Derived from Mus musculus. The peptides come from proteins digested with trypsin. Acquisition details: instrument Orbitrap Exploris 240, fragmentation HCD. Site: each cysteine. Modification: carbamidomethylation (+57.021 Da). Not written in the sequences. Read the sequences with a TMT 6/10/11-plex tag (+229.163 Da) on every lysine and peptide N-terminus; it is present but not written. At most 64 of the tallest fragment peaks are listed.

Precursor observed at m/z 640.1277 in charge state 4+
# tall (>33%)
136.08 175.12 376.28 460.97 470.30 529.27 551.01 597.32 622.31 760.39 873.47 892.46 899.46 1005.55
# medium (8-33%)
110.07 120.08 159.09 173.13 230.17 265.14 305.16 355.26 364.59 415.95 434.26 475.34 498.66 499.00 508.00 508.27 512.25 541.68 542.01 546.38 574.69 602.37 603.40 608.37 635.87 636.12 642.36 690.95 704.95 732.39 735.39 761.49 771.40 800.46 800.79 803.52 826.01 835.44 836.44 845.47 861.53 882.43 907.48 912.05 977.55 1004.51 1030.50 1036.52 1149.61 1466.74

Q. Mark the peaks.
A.
m/z 175.12: y1
m/z 508.27: y3
m/z 622.31: y4
m/z 735.39: y5
m/z 836.44: y6
m/z 907.48: y7
m/z 1036.52: y8
m/z 1149.61: y9
m/z 1466.74: y12
m/z 546.38: b3²⁺
m/z 364.59: b3³⁺
m/z 415.95: b5³⁺
m/z 704.95: b6²⁺
m/z 470.30: b6³⁺
m/z 761.49: b7²⁺
m/z 508.00: b7³⁺
m/z 826.01: b8²⁺
m/z 551.01: b8³⁺
m/z 861.53: b9²⁺
m/z 574.69: b9³⁺
m/z 912.05: b10²⁺
m/z 608.37: b10³⁺
m/z 305.16: y2-NH3
m/z 635.87: precursor-NH3⁴⁺
m/z 120.08: F immonium
m/z 136.08: Y immonium
m/z 159.09: W immonium
m/z 230.17: cleaved tag
m/z 636.12: precursor-NH3⁴⁺ M+1

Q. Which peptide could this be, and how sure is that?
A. KFKPGYLEATLNWFR - 99%

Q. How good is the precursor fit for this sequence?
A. The m/z calculates to 640.1279, so the error is -0.3 ppm.

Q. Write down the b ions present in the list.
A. b3, b5, b6, b7, b8, b9 and b10.

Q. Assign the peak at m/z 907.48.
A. Peak at m/z 907.48, assigned y7: the last 7 residues (ATLNWFR), charge 1+.

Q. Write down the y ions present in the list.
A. y1, y3, y4, y5, y6, y7, y8, y9 and y12.